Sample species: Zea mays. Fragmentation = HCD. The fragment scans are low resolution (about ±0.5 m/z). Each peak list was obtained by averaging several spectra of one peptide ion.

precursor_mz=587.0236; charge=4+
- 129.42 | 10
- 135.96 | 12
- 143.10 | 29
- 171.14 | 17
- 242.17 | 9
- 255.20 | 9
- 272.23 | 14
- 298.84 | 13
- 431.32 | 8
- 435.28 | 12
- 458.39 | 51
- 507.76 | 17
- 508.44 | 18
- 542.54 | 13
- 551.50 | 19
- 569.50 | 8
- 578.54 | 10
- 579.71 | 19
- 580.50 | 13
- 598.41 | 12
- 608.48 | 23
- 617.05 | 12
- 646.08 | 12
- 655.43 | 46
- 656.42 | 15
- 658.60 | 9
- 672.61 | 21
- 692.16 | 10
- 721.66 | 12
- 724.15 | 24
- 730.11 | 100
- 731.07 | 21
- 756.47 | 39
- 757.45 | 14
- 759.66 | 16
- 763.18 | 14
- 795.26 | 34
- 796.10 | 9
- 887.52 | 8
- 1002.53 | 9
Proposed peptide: RARPDFGDVSGGQDMTGYYPR, very strong
Modifications: none
Elemental formula: C100H149N31O33S
Explained intensity: 67%
Cleavages seen: 13 of 20
Order not shown by the fragments: R1-D5, F6-D8, P20-R21
What each peak is:
135.96	imm(Y)
255.20	y2-NH3
272.23	y2
298.84	b5++
435.28	y3
458.39	b8++
507.76	b9++
542.54	b10-H2O++
551.50	b10++
579.71	b11++
598.41	y4
608.48	b12++
655.43	y5
656.42	y5 isotope
672.61	b13++
692.16	b19+++
730.11	b14++
756.47	y6
757.45	y6 isotope
795.26	b15++
887.52	y7
1002.53	y8